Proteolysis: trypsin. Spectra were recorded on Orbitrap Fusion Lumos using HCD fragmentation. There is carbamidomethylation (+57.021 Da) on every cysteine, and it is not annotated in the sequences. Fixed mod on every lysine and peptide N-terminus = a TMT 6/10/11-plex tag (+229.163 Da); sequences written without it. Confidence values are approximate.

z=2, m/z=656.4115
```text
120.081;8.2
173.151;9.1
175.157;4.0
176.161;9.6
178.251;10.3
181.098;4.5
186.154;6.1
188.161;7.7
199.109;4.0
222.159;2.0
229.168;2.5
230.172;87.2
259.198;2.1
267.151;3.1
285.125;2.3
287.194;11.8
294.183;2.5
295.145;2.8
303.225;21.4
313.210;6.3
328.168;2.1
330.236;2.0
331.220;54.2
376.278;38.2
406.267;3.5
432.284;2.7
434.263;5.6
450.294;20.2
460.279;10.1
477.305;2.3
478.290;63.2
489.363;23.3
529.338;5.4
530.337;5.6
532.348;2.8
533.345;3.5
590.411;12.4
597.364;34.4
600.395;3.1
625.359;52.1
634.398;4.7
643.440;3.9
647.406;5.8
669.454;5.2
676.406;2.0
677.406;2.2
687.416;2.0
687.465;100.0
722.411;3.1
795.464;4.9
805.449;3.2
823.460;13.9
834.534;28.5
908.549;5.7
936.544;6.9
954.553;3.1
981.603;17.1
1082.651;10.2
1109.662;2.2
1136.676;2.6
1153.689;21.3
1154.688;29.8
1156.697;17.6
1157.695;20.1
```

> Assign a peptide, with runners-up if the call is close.
1) TFFPTLK 99%

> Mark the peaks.
imm. F 120.081
internal PT-18 181.098
internal PT 199.109
whole tag 230.172
internal FF-28 267.151
internal FF 295.145
a1 303.225
b1 331.220
y1 376.278
a2 450.294
b2-18 460.279
b2 478.290
y2 489.363
y3 590.411
a3 597.364
b3 625.359
precursor-18^2 647.406
y4-18 669.454
y4 687.465
b4 722.411
a5 795.464
b5-18 805.449
b5 823.460
y5 834.534
a6 908.549
b6 936.544
y6 981.603

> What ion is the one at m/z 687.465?
For m/z 687.465, the assignment is y4: the last 4 residues (PTLK), charge 1+.

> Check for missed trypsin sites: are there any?
Zero missed sites.

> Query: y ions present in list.
y1, y2, y3, y4, y5 and y6.

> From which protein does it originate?
isochorismate synthase (Dhaf_0469, B8FTY7), residues 63 to 69.